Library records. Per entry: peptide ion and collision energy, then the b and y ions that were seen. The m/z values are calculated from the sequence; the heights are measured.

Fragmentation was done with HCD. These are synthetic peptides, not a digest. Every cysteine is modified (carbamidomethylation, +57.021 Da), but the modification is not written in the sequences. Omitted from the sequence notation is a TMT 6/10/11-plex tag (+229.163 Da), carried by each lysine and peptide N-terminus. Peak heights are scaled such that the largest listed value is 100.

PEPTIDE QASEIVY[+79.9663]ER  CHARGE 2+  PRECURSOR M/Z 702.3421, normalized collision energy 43
175.1190 [97] [y1]
304.1616 [12] [y2]
358.2288 [64] [b1]
429.2659 [21] [b2]
516.2979 [14] [b3]
547.1912 [12] [y3]
645.3405 [100] [b4]
646.2596 [9] [y4]
758.4246 [57] [b5]
857.4930 [24] [b6]
888.3863 [3] [y6]
975.4183 [13] [y7]
1046.4554 [21] [y8]

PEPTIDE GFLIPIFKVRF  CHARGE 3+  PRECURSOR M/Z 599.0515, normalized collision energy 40
166.0863 [5] [y1]
287.1917 [10] [b1]
434.2601 [55] [b2]
547.3442 [100] [b3]
568.3631 [29] [y7++]
624.9052 [7] [y8++]
660.4282 [68] [b4]
681.4471 [4] [y9++]
687.9493 [8] [b8++]
737.4835 [6] [b9++]
778.5137 [8] [y4]
870.5651 [4] [b6]
925.5821 [10] [y5]
1038.6661 [5] [y6]
1135.7189 [57] [y7]
1248.8030 [4] [y8]

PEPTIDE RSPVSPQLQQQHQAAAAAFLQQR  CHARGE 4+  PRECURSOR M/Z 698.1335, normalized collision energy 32
175.1190 [33] [y1]
491.2876 [17] [b7++]
539.3004 [33] [b12+++]
544.3202 [17] [y4]
547.8296 [17] [b8++]
581.9866 [83] [b13+++]
605.6656 [67] [b14+++]
611.8589 [33] [b9++]
629.3447 [33] [b15+++]
653.0237 [17] [b16+++]
675.8882 [50] [b10++]
676.7028 [17] [b17+++]
691.3886 [33] [y5]
739.9175 [100] [b11++]
762.4257 [50] [y6]
808.4470 [33] [b12++]
833.4628 [67] [y7]
904.4999 [50] [y8]
969.0087 [17] [y17++]
975.5370 [67] [y9]
1046.5741 [83] [y10]
1174.6327 [33] [y11]

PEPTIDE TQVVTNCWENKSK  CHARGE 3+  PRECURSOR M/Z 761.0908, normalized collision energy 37
331.2179 [42] [b1]
376.2757 [83] [y1]
410.7865 [8] [y3++]
459.2765 [75] [b2]
463.3078 [58] [y2]
467.8079 [50] [y4++]
532.3292 [17] [y5++]
558.3448 [100] [b3]
625.3689 [17] [y6++]
657.4133 [67] [b4]
705.3842 [8] [y7++]
758.4610 [25] [b5]
762.4057 [17] [y8++]
812.9295 [33] [y9++]
820.5657 [8] [y3]
862.4637 [33] [y10++]
872.5039 [25] [b6]
909.9823 [8] [b11++]
911.9979 [17] [y11++]
934.6086 [25] [y4]
953.4983 [8] [b12++]
976.0272 [33] [y12++]
1032.5345 [25] [b7]
1249.7305 [17] [y6]
1347.6565 [17] [b9]

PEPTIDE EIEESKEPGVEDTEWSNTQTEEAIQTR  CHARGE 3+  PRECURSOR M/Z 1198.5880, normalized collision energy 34
175.1190 [29] [y1]
276.1666 [14] [y2]
359.2128 [56] [b1]
404.2252 [26] [y3]
472.2969 [24] [b2]
517.3093 [16] [y4]
587.8396 [23] [b6++]
588.3464 [53] [y5]
601.3395 [34] [b3]
652.3609 [88] [b7++]
700.8873 [10] [b8++]
717.3890 [35] [y6]
729.3980 [43] [b9++]
730.3821 [34] [b4]
778.9323 [33] [b10++]
817.4141 [16] [b5]
843.4536 [27] [b11++]
846.4316 [22] [y7]
900.9670 [100] [b12++]
947.4792 [45] [y8]
951.4908 [20] [b13++]
1016.0121 [65] [b14++]
1075.5378 [26] [y9]
1109.0518 [17] [b15++]
1152.5679 [16] [b16++]
1174.6720 [15] [b6]
1176.5854 [34] [y10]
1209.5892 [15] [b17++]
1260.1132 [6] [b18++]
1290.6284 [33] [y11]
1303.7146 [42] [b7]
1324.1425 [6] [b19++]
1377.6605 [60] [y12]
1563.7397 [35] [y13]
1692.7823 [9] [y14]
1710.3225 [10] [b26++]
1908.8569 [7] [y16]

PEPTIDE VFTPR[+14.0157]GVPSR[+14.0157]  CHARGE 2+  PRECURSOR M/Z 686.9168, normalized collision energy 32
189.1346 [100] [y1]
329.2386 [41] [b1]
373.2194 [18] [y3]
398.7430 [10] [y7++]
449.2669 [3] [y8++]
476.3070 [19] [b2]
522.8011 [7] [y9++]
529.3093 [20] [y5]
577.3547 [29] [b3]
592.8531 [10] [b9++]
796.4788 [6] [y7]
844.5242 [6] [b5]
1000.6141 [6] [b7]
1044.5948 [7] [y9]
1184.6989 [24] [b9]

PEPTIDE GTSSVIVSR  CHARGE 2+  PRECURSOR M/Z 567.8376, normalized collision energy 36
175.1190 [44] [y1]
262.1510 [7] [y2]
287.1917 [7] [b1]
361.2194 [5] [y3]
388.2393 [5] [b2]
474.3035 [5] [y4]
475.2714 [4] [b3]
562.3034 [38] [b4]
573.3719 [5] [y5]
660.4039 [8] [y6]
661.3718 [100] [b5]
747.4359 [10] [y7]
774.4559 [67] [b6]
848.4836 [7] [y8]
873.5243 [20] [b7]
960.5563 [15] [b8]

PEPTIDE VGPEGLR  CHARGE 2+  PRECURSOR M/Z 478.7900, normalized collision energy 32
175.1190 [100] [y1]
288.2030 [3] [y2]
329.2386 [44] [b1]
345.2245 [72] [y3]
386.2601 [25] [b2]
483.3128 [4] [b3]
571.3198 [14] [y5]
612.3555 [81] [b4]
628.3413 [73] [y6]
669.3769 [93] [b5]
782.4610 [55] [b6]

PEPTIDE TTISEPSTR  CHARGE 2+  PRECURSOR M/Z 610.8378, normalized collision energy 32
175.1190 [18] [y1]
276.1666 [3] [y2]
331.2179 [13] [b1]
432.2656 [9] [b2]
460.2514 [86] [y4]
545.3496 [14] [b3]
632.3817 [19] [b4]
676.3260 [13] [y6]
761.4243 [100] [b5]
789.4101 [11] [y7]
858.4770 [2] [b6]
890.4578 [26] [y8]
945.5090 [12] [b7]
1046.5568 [11] [b8]

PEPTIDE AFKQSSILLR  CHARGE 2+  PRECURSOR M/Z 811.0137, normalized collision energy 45
175.1190 [100] [y1]
288.2030 [9] [y2]
301.2073 [56] [b1]
401.2871 [7] [y3]
448.2757 [28] [b2]
510.8158 [19] [b5++]
514.3712 [5] [y4]
554.3318 [40] [b6++]
601.4032 [7] [y5]
610.8738 [13] [b7++]
688.4352 [7] [y6]
805.5336 [6] [b3]
816.4938 [9] [y7]
1020.6243 [9] [b5]
1107.6562 [9] [b6]
1220.7404 [7] [b7]

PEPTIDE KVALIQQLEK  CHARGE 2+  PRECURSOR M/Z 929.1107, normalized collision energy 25
376.2757 [100] [y1]
505.3183 [36] [y2]
587.4281 [62] [b1]
618.4024 [13] [y3]
686.4965 [45] [b2]
741.4764 [21] [b9++]
746.4610 [21] [y4]
757.5336 [23] [b3]
870.6177 [34] [b4]
874.5195 [51] [y5]
987.6036 [34] [y6]
1100.6876 [27] [y7]
1111.7604 [22] [b6]
1171.7247 [50] [y8]
1239.8190 [28] [b7]
1270.7932 [66] [y9]
1352.9030 [31] [b8]